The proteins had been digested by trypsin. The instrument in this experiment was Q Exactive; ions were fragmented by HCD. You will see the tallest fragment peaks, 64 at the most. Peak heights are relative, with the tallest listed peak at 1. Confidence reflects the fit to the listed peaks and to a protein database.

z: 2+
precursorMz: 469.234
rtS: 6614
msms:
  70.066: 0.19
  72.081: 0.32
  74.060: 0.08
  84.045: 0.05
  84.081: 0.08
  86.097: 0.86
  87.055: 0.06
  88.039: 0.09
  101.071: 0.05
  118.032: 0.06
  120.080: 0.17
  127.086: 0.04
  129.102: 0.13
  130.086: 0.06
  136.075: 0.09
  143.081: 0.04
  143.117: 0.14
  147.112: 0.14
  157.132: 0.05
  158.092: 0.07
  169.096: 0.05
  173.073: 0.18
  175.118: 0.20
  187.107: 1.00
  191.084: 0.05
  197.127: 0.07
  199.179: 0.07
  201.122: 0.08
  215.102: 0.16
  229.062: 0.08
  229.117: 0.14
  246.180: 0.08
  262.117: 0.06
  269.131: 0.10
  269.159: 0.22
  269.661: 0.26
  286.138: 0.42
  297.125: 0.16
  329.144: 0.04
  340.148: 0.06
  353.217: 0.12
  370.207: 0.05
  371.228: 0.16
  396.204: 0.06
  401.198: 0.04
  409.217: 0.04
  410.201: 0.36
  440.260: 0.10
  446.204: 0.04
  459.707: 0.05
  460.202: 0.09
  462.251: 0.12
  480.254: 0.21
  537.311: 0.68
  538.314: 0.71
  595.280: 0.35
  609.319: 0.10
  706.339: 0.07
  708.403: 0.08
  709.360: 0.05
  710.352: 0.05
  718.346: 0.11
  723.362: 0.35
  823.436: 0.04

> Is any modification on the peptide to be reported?
No.

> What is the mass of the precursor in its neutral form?
That works out to 936.453 Da: (m/z − 1.00728) × 2.

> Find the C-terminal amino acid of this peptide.
K = lysine.

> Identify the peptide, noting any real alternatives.
DVNFSEVK (firm)

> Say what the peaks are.
72.081 = imm(V); 84.045 = imm(E-18); 84.081 = imm(K-17); 87.055 = imm(N); 88.039 = a1; 120.080 = imm(F); 129.102 = y1-18; 130.086 = y1-17; 147.112 = y1; 187.107 = a2; 215.102 = b2; 246.180 = y2; 329.144 = b3; 462.251 = y4; 609.319 = y5; 706.339 = y6-17; 723.362 = y6

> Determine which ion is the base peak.
m/z: 187.107 | Ion: a2 | Description: the first 2 residues (DV), charge 1+, minus CO

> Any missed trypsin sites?
None were missed.